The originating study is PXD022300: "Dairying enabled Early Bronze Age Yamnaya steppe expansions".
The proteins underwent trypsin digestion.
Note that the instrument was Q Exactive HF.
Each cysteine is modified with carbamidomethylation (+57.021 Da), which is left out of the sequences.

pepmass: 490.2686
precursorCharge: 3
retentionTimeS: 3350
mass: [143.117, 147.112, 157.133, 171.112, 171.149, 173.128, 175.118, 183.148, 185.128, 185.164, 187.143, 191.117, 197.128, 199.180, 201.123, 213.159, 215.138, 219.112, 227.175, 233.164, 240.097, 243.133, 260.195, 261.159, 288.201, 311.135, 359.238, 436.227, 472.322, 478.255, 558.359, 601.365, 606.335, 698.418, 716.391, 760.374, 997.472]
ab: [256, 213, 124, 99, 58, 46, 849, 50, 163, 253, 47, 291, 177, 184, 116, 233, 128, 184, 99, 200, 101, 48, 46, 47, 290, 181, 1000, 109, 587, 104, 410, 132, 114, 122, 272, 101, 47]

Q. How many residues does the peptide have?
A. It contains 14 residues.

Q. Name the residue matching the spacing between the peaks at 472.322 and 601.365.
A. A residue mass of 129.043, that of glutamate (E), matches the observed gap of 129.043.

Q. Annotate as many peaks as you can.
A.
mz,ion
175.118,y1
288.201,y2
359.238,y3
472.322,y4
601.365,y5
716.391,y6
436.227,b5
606.335,b7
997.472,b10
143.117,internal LG-CO
157.133,internal IA-CO
171.112,internal LG
185.128,internal IA
185.164,internal VL-CO
213.159,internal VL
215.138,internal EI-CO
243.133,internal EI

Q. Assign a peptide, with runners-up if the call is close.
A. AAGHVLGFDEIALR (99%)

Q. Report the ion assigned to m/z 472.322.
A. Peak at m/z 472.322, assigned y4: the last 4 residues (IALR), charge 1+.